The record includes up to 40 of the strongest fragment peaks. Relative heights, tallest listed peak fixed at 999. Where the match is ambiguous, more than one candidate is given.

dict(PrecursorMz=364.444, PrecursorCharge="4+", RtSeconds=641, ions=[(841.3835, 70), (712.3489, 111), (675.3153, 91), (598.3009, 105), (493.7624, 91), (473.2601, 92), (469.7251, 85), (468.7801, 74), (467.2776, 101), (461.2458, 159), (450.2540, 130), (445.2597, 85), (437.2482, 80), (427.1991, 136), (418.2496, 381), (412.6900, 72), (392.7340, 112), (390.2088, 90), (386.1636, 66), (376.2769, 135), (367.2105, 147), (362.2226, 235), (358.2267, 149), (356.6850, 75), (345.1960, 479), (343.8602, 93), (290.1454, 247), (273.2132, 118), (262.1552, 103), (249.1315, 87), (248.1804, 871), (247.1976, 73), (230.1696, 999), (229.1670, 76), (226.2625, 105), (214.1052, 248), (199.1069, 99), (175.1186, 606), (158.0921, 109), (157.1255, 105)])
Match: (tmt)-TSVPENHAQSR (prob. 99%)
Modified residues: a TMT 6/10/11-plex tag on the N-terminus
Matched intensity: 37%
Species: Homo sapiens
Measured neutral mass: 1453.747 Da
Order taken from the database: T1-S2, Q9-S10
Ions assigned: {"y1-NH3": 158.0921, "y1": 175.1186, "intact tag": 230.1696, "y3": 390.2088, "b2": 418.2496, "y4": 461.2458, "y8++": 469.7251, "y5": 598.3009, "y6": 712.3489, "y7": 841.3835}

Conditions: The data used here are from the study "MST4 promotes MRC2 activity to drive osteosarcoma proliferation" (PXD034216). This sample is of Homo sapiens origin. Digestion was done with trypsin. The peptide ions were fragmented by HCD; the mass spectrometer was Orbitrap Fusion.